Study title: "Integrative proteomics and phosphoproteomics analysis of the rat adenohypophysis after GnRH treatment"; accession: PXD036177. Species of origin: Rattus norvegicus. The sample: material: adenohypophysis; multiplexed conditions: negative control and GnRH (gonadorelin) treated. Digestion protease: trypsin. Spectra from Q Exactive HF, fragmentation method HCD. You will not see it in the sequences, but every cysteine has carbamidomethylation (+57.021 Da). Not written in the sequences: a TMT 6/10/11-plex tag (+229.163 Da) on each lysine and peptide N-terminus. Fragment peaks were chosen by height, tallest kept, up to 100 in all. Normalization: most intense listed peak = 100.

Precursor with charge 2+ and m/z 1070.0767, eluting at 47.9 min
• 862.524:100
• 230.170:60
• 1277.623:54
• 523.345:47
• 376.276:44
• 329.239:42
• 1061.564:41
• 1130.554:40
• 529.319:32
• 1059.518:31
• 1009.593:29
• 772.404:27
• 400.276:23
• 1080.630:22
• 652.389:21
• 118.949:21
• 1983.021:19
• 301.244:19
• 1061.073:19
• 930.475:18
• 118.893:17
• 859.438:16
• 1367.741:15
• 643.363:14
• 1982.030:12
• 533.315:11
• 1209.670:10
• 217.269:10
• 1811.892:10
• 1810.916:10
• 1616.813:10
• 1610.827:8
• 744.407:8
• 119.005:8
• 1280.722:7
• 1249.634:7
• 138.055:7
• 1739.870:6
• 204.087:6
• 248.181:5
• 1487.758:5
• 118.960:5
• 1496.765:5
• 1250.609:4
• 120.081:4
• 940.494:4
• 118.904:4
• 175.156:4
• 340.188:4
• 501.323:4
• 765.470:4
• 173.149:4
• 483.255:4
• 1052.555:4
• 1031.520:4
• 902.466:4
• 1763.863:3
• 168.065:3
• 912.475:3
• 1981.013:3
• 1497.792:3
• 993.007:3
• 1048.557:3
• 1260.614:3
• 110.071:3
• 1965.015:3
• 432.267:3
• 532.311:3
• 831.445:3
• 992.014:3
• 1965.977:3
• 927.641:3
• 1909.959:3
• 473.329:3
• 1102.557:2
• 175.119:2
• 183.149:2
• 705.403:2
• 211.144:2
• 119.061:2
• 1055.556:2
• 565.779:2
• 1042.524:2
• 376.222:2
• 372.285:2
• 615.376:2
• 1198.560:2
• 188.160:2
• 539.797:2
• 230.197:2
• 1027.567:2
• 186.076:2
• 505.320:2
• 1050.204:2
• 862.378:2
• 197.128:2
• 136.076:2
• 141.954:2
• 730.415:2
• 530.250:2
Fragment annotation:
- Imm-F, 120.081
- internal-PL-CO, 183.149
- internal-PL, 211.144
- tag ion, 230.170
- a1+, 301.244
- b1+, 329.239
- internal-PLE, 340.188
- a2+, 372.285
- y1+, 376.276
- b2+, 400.276
- a3+, 501.323
- y2+, 523.345
- b3+, 529.319
- y7-NH3++, 532.311
- b4+, 643.363
- y3+, 652.389
- a5+, 744.407
- y4+, 765.470
- b5+, 772.404
- a6+, 831.445
- b6+, 859.438
- y5+, 862.524
- b7+, 930.475
- y6+, 1009.593
- a8+, 1031.520
- b8+, 1059.518
- precursor-H2O++, 1061.073
- precursor-NH3++, 1061.564
- y7+, 1080.630
- a9+, 1102.557
- b9+, 1130.554
- y8+, 1209.670
- a10+, 1249.634
- b10+, 1277.623
- y9+, 1280.722
- y10+, 1367.741
- b12+, 1487.758
- y12+, 1610.827
- b13+, 1616.813
- y13+, 1739.870
- b14+, 1763.863
- y14+, 1810.916
Best hit: VAENESAEAFPLEFK (confidence 0.99)
Mods: only the fixed ones
Elemental formula: C92[13C]8H153N19[15N]2O30
Explained intensity: 76%
Backbone bonds with an ion: 14 of 14
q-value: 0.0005
Source protein: Pro-opiomelanocortin (Pomc, P01194)
Taxon: Rattus norvegicus
Neutral mass: 2138.139 Da